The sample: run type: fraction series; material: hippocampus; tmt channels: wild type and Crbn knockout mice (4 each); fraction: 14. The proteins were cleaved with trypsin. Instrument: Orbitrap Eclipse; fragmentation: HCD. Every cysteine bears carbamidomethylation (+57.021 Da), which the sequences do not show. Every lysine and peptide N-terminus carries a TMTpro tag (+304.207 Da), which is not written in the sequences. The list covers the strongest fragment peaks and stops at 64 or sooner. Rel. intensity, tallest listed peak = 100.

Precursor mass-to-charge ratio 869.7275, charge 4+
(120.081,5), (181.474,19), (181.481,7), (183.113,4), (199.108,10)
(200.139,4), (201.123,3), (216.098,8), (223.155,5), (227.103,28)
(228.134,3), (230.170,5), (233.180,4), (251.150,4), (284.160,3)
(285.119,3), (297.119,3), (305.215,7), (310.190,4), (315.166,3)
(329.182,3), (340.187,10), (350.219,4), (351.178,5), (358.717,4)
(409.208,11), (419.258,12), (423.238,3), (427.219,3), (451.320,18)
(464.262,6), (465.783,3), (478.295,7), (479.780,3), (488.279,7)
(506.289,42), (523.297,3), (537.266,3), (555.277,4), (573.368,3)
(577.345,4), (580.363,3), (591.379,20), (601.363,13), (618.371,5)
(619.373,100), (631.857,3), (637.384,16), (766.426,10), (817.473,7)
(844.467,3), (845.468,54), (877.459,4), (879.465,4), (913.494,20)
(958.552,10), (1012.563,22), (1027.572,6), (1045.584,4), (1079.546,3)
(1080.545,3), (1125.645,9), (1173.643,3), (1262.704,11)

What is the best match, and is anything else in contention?
NSLPELSQVEANSTLLNVHIVFEGEK (99%)

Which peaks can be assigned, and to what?
120.08 -> F immonium | 183.11 -> int SL-18 | 199.11 -> int PE-28 | 200.14 -> int QV-28 | 201.12 -> int SL | 216.10 -> int SQ | 223.16 -> int HI-28 | 227.10 -> int PE | 228.13 -> int QV | 251.15 -> int HI | 305.22 -> tag ion | 310.19 -> y3-18^2 | 315.17 -> int SQV | 329.18 -> int LSQ | 340.19 -> int LPE | 350.22 -> int VHI | 351.18 -> int NVH | 419.26 -> b1 | 427.22 -> int SLPE | 451.32 -> y1 | 464.26 -> int LNVH | 478.30 -> a2 | 488.28 -> b2-18 | 506.29 -> b2 | 555.28 -> int PELSQ | 580.36 -> y2 | 591.38 -> a3 | 601.36 -> b3-18 | 619.37 -> b3 | 631.86 -> y8^2 | 637.38 -> y3 | 766.43 -> y4 | 817.47 -> a5 | 845.47 -> b5 | 913.49 -> y5 | 958.55 -> b6 | 1012.56 -> y6 | 1027.57 -> b7-18 | 1045.58 -> b7 | 1125.65 -> y7 | 1173.64 -> b8 | 1262.70 -> y8

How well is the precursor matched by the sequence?
By calculation the m/z is 869.7287, which means an error of -1.3 ppm.

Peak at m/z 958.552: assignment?
m/z 958.552 is labelled b6, which refers to the first 6 residues (NSLPEL), charge 1+.

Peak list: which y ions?
y1, y2, y3, y4, y5, y6, y7 and y8.

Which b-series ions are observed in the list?
b1, b2, b3, b5, b6, b7 and b8.